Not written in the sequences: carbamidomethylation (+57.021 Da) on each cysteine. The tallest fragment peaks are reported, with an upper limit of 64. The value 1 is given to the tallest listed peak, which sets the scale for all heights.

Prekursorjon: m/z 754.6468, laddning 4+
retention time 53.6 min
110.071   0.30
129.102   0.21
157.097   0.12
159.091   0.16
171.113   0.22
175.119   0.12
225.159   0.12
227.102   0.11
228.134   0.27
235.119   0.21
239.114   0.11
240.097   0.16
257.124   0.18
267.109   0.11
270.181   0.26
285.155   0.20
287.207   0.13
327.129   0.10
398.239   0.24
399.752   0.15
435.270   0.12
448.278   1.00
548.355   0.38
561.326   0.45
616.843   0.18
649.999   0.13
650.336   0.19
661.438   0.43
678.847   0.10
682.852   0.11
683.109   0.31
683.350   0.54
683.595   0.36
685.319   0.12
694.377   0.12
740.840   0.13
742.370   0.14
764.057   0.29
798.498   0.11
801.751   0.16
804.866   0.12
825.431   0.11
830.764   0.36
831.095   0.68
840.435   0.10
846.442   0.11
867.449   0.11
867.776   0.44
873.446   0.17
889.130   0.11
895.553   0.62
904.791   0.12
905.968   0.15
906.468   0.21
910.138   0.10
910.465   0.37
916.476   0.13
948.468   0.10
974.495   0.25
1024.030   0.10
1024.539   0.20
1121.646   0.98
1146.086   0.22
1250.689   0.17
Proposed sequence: LGVQQSLGWVHYM(+15.99)IHEPEPHILLFR 99%
Modifications: oxidation on M13 | Chemical formula: C141H211N37O35S | Bonds covered: 18 of 24 | Protein match: Cyclin-dependent kinases regulatory subunit 2 (CKS2, P33552) | Protein positions: 46-70 | Order taken from the database: L1-G2, G8-W9, Y12-I14, P17-E18, L23-F24
Peak annotations: {"immonium H": 110.071, "internal GV-CO": 129.102, "internal GV": 157.097, "immonium W": 159.091, "b2": 171.113, "y1": 175.119, "internal EP": 227.102, "internal VQ": 228.134, "internal PH": 235.119, "internal HE-CO": 239.114, "internal QQ": 257.124, "internal HE": 267.109, "b3": 270.181, "internal GVQ": 285.155, "b4": 398.239, "y6 2+": 399.752, "y3": 435.270, "y7 2+": 448.278, "y4": 548.355, "y9 2+": 561.326, "y10-H2O 2+": 616.843, "y15 3+": 649.999, "y15 3+ M+1": 650.336, "y5": 661.438, "y11 2+": 694.377, "y18 3+": 764.057, "y6": 798.498, "y19 3+": 801.751, "y20 3+": 830.764, "y20 3+ M+1": 831.095, "y21 3+": 873.446, "y7": 895.553, "y14 2+": 905.968, "y14 2+ M+1": 906.468, "y15 2+": 974.495, "y16 2+": 1024.030, "y16 2+ M+1": 1024.539, "y9": 1121.646, "y10": 1250.689}

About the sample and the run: The sample was obtained from Homo sapiens. Protease used: trypsin. Fragmentation: HCD.